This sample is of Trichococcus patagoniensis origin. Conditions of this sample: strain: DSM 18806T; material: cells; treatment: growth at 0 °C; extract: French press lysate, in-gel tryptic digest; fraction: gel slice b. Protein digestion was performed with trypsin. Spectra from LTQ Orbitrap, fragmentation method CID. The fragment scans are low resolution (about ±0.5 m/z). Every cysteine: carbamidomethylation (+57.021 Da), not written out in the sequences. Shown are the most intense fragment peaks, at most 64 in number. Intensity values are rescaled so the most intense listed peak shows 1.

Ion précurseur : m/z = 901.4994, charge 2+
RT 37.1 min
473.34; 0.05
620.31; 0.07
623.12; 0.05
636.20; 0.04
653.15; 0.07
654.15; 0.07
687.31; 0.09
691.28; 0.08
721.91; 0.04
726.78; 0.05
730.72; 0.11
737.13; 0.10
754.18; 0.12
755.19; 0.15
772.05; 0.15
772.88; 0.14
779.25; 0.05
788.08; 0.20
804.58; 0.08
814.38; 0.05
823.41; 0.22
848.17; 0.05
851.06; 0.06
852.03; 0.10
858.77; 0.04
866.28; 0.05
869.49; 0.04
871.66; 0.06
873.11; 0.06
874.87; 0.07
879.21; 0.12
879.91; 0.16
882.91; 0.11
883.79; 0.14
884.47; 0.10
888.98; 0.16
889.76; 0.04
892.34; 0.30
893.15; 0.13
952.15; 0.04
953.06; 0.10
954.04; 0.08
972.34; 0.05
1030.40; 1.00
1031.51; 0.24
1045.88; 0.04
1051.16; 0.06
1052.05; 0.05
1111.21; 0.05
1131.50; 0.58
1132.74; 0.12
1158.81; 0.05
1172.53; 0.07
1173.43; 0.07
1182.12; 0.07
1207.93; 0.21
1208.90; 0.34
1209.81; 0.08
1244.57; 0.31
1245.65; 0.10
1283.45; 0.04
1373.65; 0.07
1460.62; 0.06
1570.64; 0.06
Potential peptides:
* GVANSELTPELAFKLGR, probability 0.99
Modifications: none; Elemental formula: C80H132N22O25; Calculated mass: 1800.9734 Da; Intensity explained: 55%; Backbone bonds with an ion: 14 of 16; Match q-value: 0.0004; From protein: Phosphoglucosamine mutase (glmM, A0A2T5INY0); Species: Trichococcus patagoniensis; Residues whose order the peaks leave open: K14-L15, G16-R17
Explained peaks: y4 = 473.34; y5 = 620.31; y6 = 691.28; y7 = 804.58; y9 = 1030.40; y10 = 1131.50; y11 = 1244.57; y12 = 1373.65; y12++ = 687.31; y13 = 1460.62; y13++ = 730.72; y14++ = 788.08; y15++ = 823.41; y16++ = 873.11; b8 = 772.05; b9 = 869.49; b15 = 1570.64; b7-H2O = 653.15; b7-NH3 = 654.15; b8-H2O = 754.18; b8-NH3 = 755.19; parent-H2O++ = 892.34; y9 isotope = 1031.51; y11 isotope = 1245.65